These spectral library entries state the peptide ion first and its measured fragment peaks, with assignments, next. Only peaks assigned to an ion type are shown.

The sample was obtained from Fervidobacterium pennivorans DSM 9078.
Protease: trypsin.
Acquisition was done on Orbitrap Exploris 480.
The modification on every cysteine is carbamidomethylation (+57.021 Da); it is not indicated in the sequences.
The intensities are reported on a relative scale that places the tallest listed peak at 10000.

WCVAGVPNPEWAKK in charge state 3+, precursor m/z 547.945
129.102:8263 "y1-H2O"
130.086:2012 "y1-NH3"
147.113:3342 "y1"
159.091:8050 "imm. W"
228.134:3480 "int VAG"
254.151:786 "int GVP"
275.208:1008 "y2"
319.122:1213 "a2"
346.245:802 "y3"
347.117:2310 "b2"
379.713:1996 "y6^2"
388.164:1155 "int CVAG"
413.180:1107 "int PEW"
438.199:732 "int PNPE"
446.185:767 "b3"
476.748:1160 "y8-NH3^2"
484.221:1777 "int PEWA"
485.264:2400 "y8^2"
532.325:2078 "y4"
546.246:847 "a5"
574.243:1407 "b5"
612.313:1005 "int PEWAK"
661.366:918 "y5"
673.313:1423 "b6"
758.419:10000 "y6"
855.436:1204 "y7-NH3"
872.461:1785 "y7"
952.489:1190 "y8-NH3"
969.513:5409 "y8"
How sure: 0.99

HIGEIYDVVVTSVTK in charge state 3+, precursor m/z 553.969
129.102:1902 "y1-H2O"
130.086:602 "y1-NH3"
136.076:8364 "imm. Y"
147.113:1183 "y1"
159.113:222 "int SV-CO"
171.114:196 "int IG"
171.149:2068 "int VV-CO"
173.129:519 "int VT-CO"
187.107:1349 "int SV"
189.087:317 "int TS"
199.144:1733 "int VV"
201.123:1252 "int VT"
215.102:347 "int DV"
215.141:209 "int EI-CO"
223.155:2140 "a2"
230.149:760 "y2-H2O"
243.134:260 "int EI"
248.160:3279 "y2"
251.101:241 "int YD-CO"
251.150:2861 "b2"
279.097:2390 "int YD"
300.154:399 "int IGE"
300.192:273 "int VVT"
308.171:265 "b3"
314.171:346 "int DVV"
347.230:882 "y3"
357.182:217 "b6^2"
387.222:443 "int VVTS"
389.202:471 "int TSVT"
392.184:396 "int IYD"
409.219:318 "a4"
413.237:272 "int IGEI"
434.261:1888 "y4"
437.214:3301 "b4"
522.302:1318 "a5"
532.290:242 "b5-H2O"
535.308:4871 "y5"
550.298:5732 "b5"
616.363:464 "y6-H2O"
634.376:7188 "y6"
685.365:415 "a6"
713.360:1042 "b6"
715.429:202 "y7-H2O"
733.444:4631 "y7"
828.387:10000 "b7"
832.515:966 "y8"
899.456:634 "a8"
909.443:265 "b8-H2O"
927.454:3052 "b8"
947.539:1102 "y9"
1026.530:986 "b9"
How sure: 0.99

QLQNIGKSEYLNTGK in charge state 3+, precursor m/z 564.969
129.102:10000 "y1-H2O"
130.086:1282 "y1-NH3"
136.075:4866 "imm. Y"
147.113:2197 "y1"
186.124:2664 "y2-H2O"
204.133:1848 "y2"
214.155:2406 "a2"
224.139:1061 "b2-H2O"
225.123:1475 "b2-NH3"
242.150:893 "b2"
305.182:1855 "y3"
353.184:967 "b3-NH3"
419.222:2102 "y4"
532.306:1429 "y5"
548.786:1646 "y10^2"
558.966:1805 "p-H2O^3"
579.323:942 "b5-H2O"
636.350:1027 "b6-H2O"
695.375:1865 "y6"
717.867:1754 "y13-NH3^2"
824.416:958 "y7"
911.448:4434 "y8"
1096.568:1847 "y10"
How sure: 0.99

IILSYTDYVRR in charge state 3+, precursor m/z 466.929
136.076:5781 "imm. Y"
173.129:1020 "int LS-CO"
175.119:3999 "y1"
183.114:278 "int LS-H2O"
199.180:10000 "a2"
201.123:920 "int LS"
223.108:987 "int SY-CO"
227.175:3291 "b2"
251.104:590 "int SY"
297.180:2771 "y4^2"
346.176:373 "y5-NH3^2"
405.214:568 "y6^2"
486.748:1398 "y7^2"
530.264:3916 "y8^2"
576.324:884 "y4-NH3"
577.802:998 "y9-H2O^2"
586.806:8442 "y9^2"
593.354:654 "y4"
643.347:1783 "y10^2"
691.351:715 "y5-NH3"
792.398:1028 "y6-NH3"
809.425:506 "y6"
955.464:725 "y7-NH3"
1042.495:1031 "y8-NH3"
1059.523:289 "y8"
How sure: 0.99

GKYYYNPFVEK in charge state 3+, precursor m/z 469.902
120.081:5599 "imm. F"
129.102:10000 "y1-H2O"
130.086:1053 "y1-NH3"
136.075:6269 "imm. Y"
147.113:1883 "y1"
169.097:3802 "b2-NH3"
186.124:512 "b2"
258.143:1131 "y2-H2O"
276.154:960 "y2"
310.175:1508 "y5^2"
331.176:499 "b3-H2O"
344.197:482 "int PFV"
349.187:517 "b3"
375.223:1256 "y3"
473.236:339 "int PFVE"
484.254:272 "a4"
512.250:1020 "b4"
522.292:805 "y4"
619.344:2098 "y5"
675.316:569 "b5"
How sure: 0.99

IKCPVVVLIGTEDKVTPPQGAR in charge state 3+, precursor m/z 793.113
133.043:1229 "imm. C(cam)"
157.109:538 "y1-H2O"
169.133:2006 "int PV-CO"
175.119:1719 "y1"
197.128:2709 "int PV"
199.144:548 "int VV"
213.160:511 "int VL"
225.159:550 "b2-NH3"
226.118:1506 "int PQ"
242.186:6272 "b2"
258.090:626 "int CP"
289.133:897 "int KC"
296.197:3030 "int PVV"
303.177:455 "y3"
312.230:618 "int VVL"
313.175:812 "y6^2"
357.158:3411 "int CPV"
384.206:655 "b3-H2O"
395.265:3126 "int PVVV"
402.216:9196 "b3"
456.227:2558 "int CPVV"
477.279:499 "y9^2"
508.349:3130 "int PVVVL"
528.292:842 "y5"
608.315:690 "y6-NH3"
621.436:948 "int PVVVLI"
625.341:8940 "y6"
712.721:885 "y20^3"
726.388:6678 "y7"
734.893:990 "y14^2"
735.394:1147 "y14^2+i"
791.436:1820 "y15^2"
796.474:681 "b7"
825.457:4134 "y8"
840.966:2900 "y16^2"
890.504:2838 "y17^2"
909.555:702 "b8"
940.037:1006 "y18^2"
940.536:1429 "y18^2+i"
953.552:2243 "y9"
979.564:768 "y19-H2O^2"
980.053:818 "y19-NH3^2"
988.561:10000 "y19^2"
1068.582:6756 "y10"
1197.620:1472 "y11"
1298.668:1728 "y12"
1337.688:564 "y13-H2O"
1338.687:640 "y13-H2O+i"
1355.691:8658 "y13"
1468.774:3906 "y14"
1581.863:2883 "y15"
1680.933:1598 "y16"
How sure: 0.99